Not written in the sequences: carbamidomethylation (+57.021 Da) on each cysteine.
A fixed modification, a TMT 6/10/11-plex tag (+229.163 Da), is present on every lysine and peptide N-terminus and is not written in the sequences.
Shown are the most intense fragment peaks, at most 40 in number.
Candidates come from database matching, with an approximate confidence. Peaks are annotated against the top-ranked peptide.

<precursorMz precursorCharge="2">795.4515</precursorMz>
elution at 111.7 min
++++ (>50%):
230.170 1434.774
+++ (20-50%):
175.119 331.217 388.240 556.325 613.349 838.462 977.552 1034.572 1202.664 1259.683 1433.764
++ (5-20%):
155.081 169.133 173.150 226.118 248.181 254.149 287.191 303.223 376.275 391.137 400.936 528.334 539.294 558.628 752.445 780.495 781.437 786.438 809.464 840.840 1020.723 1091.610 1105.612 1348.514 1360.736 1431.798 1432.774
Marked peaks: 175.119 (y1); 752.445 (y8); 809.464 (y9); 977.552 (y11); 1105.612 (y13); 1202.664 (y14); 1259.683 (y15); 331.217 (b1); 388.240 (b2); 556.325 (b4); 613.349 (b5); 781.437 (b7); 838.462 (b8); 1034.572 (b10); 1091.610 (b11); 539.294 (y6-NH3); 303.223 (a1); 528.334 (a4); 786.438 (precursor-H2O^2+); 155.081 (int. GP); 226.118 (int. GPA); 254.149 (int. GPV); 230.170 (cleaved tag)
Call: TGPAGPAGPVGPVGAR (prob. 0.99)
Mods: only the fixed ones
Theoretical neutral mass: 1588.8888 Da
Error: -0.2 ppm
Protein match: Collagen alpha-1(I) chain (COL1A1, P02452)
Residues: 1069-1084
Organism: Homo sapiens
Neutral mass: 1588.888 Da
Peptide ends: one end was not made by the enzyme

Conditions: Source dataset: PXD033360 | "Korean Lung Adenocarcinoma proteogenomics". The sample originates from Homo sapiens. Sample details: material: lung tissue; clinical group: never-smoker lung adenocarcinoma without EGFR or ALK alteration; extract: tryptic peptides, high-pH reversed-phase fraction, global proteome; fraction: 14. Proteins were digested with trypsin. Tandem mass spectra were obtained on Q Exactive by means of HCD fragmentation.